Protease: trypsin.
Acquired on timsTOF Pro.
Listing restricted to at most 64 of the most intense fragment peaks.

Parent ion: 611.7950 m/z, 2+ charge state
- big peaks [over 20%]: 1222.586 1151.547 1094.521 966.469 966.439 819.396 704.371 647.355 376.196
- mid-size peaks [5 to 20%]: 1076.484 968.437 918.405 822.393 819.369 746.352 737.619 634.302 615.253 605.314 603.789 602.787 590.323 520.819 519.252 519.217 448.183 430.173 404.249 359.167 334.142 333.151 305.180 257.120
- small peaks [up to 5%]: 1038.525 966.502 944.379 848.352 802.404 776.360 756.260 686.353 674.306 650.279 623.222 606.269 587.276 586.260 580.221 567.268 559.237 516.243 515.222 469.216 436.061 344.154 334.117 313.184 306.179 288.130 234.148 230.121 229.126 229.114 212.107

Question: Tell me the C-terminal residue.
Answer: Lysine, symbol K.

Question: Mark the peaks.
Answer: 234.148 y2, 305.180 y3, 404.249 y4, 590.323 y5, 647.355 y6, 704.371 y7, 819.396 y8, 966.469 y9, 519.252 y10++, 1094.521 y11, 1151.547 y12, 257.120 b4, 519.217 b6, 918.405 b10, 1076.484 b12, 686.353 y7-H2O, 567.268 y12-H2O++, 615.253 b8-H2O, 602.787 precursor-H2O++, 1222.586 precursor

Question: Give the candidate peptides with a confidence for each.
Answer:
- AGGAFDGGWVASK: 0.99

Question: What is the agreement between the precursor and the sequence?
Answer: We calculate m/z 611.7962, so the error is -2.0 ppm.